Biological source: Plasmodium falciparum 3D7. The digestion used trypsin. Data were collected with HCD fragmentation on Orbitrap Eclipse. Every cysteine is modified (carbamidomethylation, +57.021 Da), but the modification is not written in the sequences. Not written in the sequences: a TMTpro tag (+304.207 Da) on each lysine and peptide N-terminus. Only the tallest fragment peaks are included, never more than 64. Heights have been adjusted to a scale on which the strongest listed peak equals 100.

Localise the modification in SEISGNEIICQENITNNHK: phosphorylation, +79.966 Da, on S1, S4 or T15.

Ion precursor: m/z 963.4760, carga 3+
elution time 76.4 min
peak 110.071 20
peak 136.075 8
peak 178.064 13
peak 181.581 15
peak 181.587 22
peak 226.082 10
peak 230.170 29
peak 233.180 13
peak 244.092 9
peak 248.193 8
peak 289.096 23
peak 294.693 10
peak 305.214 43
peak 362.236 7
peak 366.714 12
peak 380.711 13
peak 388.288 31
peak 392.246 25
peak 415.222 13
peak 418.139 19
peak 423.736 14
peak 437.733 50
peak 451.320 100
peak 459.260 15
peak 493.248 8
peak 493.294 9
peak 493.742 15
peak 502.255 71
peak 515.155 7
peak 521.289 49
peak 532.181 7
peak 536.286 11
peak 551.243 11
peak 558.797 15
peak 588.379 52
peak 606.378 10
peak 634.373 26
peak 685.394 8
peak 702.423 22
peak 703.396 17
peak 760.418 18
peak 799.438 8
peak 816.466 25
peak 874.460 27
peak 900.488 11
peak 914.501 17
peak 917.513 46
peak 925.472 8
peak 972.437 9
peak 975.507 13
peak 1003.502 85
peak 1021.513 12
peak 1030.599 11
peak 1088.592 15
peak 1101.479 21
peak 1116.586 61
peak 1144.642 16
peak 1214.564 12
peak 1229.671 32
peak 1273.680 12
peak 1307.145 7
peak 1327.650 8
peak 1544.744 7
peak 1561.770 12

Judged by b(1) at 392.246, b(2) at 521.289 and b(3) at 634.373, the fit is to S4 and not to S1. S4, not T15, is consistent with y(5) at 917.513, b(7) at 1101.479 and y(7) at 1144.642. site: S4 | peptide: SEIS[Phospho]GNEIICQENITNNHK.

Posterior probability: 99%
Peak assignments: 110.071 immonium H | 226.082 int NE-18 | 244.092 int NE | 289.096 int CQ | 294.693 y(2)^2 | 305.214 cleaved tag | 392.246 b(1) | 418.139 int CQE | 451.320 y(1) | 459.260 y(5)^2 | 493.294 a(2) | 521.289 b(2) | 532.181 int CQEN | 588.379 y(2) | 606.378 a(3) | 634.373 b(3) | 685.394 y(3)-17 | 702.423 y(3) | 703.396 b(4)-98 | 760.418 b(5)-98 | 799.438 y(4)-17 | 816.466 y(4) | 874.460 b(6)-98 | 900.488 y(5)-17 | 917.513 y(5) | 972.437 b(6) | 1003.502 b(7)-98 | 1030.599 y(6) | 1101.479 b(7) | 1116.586 b(8)-98 | 1144.642 y(7) | 1214.564 b(8) | 1229.671 b(9)-98 | 1273.680 y(8) | 1327.650 b(9) | 1544.744 y(10)-17 | 1561.770 y(10)